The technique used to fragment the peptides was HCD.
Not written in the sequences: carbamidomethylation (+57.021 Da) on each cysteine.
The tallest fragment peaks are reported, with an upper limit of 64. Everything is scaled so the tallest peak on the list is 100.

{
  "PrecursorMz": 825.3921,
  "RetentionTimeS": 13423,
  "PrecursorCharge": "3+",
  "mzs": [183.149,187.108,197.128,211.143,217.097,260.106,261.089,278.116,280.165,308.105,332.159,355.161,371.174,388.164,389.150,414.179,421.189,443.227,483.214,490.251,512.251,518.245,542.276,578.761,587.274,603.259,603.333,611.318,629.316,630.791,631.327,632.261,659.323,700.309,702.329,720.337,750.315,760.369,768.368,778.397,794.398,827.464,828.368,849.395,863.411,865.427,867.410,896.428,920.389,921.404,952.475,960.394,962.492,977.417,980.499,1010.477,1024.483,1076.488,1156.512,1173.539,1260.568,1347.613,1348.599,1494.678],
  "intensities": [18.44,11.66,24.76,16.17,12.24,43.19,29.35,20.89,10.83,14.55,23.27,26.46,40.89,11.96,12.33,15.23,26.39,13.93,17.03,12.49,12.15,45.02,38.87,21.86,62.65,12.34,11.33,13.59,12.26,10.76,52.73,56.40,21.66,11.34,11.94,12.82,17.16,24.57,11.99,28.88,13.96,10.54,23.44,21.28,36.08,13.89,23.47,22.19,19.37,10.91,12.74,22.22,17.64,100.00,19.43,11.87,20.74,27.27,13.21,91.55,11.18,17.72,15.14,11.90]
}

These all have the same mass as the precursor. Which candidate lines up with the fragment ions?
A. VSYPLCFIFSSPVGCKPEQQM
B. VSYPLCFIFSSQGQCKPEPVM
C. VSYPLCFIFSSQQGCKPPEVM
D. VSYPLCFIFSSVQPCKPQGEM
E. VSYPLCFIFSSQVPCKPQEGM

The answer is A.

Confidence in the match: 99%
Identified fragments: 183.149 [internal-PL-CO] | 187.108 [b2+] | 197.128 [internal-PV] | 211.143 [internal-PL] | 260.106 [y2-H2O+] | 261.089 [y2-NH3+] | 278.116 [y2+] | 308.105 [internal-CF] | 332.159 [b3-H2O+] | 355.161 [internal-PEQ] | 371.174 [internal-PLC] | 388.164 [y3-H2O+] | 389.150 [y3-NH3+] | 414.179 [internal-PVGC] | 421.189 [internal-LCF] | 518.245 [internal-PLCF] | 542.276 [internal-PVGCK] | 578.761 [y10-NH3++] | 587.274 [y10++] | 630.791 [y11++] | 631.327 [internal-PLCFI] | 632.261 [y5+] | 702.329 [b6-H2O+] | 720.337 [b6+] | 760.369 [y6+] | 778.397 [internal-PLCFIF] | 849.395 [b7-H2O+] | 867.410 [b7+] | 920.389 [y7+] | 960.394 [y8-NH3+] | 962.492 [b8-H2O+] | 977.417 [y8+] | 980.499 [b8+] | 1076.488 [y9+] | 1156.512 [y10-NH3+] | 1173.539 [y10+] | 1260.568 [y11+] | 1347.613 [y12+] | 1494.678 [y13+]